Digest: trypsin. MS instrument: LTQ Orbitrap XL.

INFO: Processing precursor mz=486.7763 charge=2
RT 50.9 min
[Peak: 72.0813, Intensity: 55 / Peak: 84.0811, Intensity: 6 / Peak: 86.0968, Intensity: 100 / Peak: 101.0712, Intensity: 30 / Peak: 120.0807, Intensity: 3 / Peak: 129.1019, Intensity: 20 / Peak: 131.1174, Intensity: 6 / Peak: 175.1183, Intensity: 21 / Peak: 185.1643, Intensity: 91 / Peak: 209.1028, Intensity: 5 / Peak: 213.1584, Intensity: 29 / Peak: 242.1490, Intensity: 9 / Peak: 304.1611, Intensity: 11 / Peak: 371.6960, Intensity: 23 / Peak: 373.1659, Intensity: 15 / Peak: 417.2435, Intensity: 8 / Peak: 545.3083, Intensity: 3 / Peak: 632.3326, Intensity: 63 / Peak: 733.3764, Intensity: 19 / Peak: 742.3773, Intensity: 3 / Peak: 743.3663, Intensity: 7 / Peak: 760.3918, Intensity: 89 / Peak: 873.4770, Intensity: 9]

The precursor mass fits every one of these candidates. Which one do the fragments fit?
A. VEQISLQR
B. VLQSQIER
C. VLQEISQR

Which one? B, VLQSQIER. Totals of matched b and y ions: 2 for A, 8 for B and 5 for C.

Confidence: confident
Assigned peaks: 175.1183 [y1 +R], 304.1611 [y2 +E], 417.2435 [y3 +I], 545.3083 [y4 +Q], 632.3326 [y5 +S], 760.3918 [y6 +Q], 873.4770 [y7 +L], 213.1584 [b2 +VL], 742.3773 [y6-H2O], 743.3663 [y6-NH3], 371.6960 [y6-H2O²⁺], 185.1643 [a2], 242.1490 [int LQ], 72.0813 [V immonium], 86.0968 [L/I immonium], 101.0712 [Q immonium]